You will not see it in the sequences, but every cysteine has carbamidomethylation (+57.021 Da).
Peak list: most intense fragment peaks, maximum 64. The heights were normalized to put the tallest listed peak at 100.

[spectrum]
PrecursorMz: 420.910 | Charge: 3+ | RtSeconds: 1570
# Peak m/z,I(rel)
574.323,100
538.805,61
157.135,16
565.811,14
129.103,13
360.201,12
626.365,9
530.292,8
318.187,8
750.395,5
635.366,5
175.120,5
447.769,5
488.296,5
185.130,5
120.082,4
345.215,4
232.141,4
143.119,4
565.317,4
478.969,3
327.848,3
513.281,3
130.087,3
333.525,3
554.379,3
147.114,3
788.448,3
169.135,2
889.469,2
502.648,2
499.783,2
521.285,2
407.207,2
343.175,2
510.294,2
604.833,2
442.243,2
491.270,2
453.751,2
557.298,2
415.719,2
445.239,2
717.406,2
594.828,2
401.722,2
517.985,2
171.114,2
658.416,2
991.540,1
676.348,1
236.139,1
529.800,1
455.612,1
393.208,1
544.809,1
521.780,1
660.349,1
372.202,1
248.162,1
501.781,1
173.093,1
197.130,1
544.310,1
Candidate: LAGIRDFKQGR
Probability: 99%
Alternatives: none
PTMs: none
Calculated mass: 1259.7099 Da
Share of listed intensity explained: 76%
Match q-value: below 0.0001
Residues the ladder does not order: none
Labelled peaks: 120.082 is F immonium | 143.119 is GI-CO internal | 157.135 is a2 | 171.114 is GI internal | 175.120 is y1 | 185.130 is b2 | 232.141 is y2 | 236.139 is y4-NH3^2+ | 318.187 is y5^2+ | 343.175 is y3-NH3 | 360.201 is y3 | 442.243 is GIRD internal | 445.239 is y7-NH3^2+ | 453.751 is y7^2+ | 488.296 is y4 | 501.781 is y8-NH3^2+ | 510.294 is y8^2+ | 529.800 is y9-H2O^2+ | 530.292 is y9-NH3^2+ | 538.805 is y9^2+ | 565.317 is y10-H2O^2+ | 565.811 is y10-NH3^2+ | 574.323 is y10^2+ | 626.365 is b6 | 635.366 is y5 | 750.395 is y6 | 889.469 is y7-NH3

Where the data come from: The digesting enzyme was trypsin. The fragmentation method was HCD, and the measurements were made on Orbitrap Exploris 480.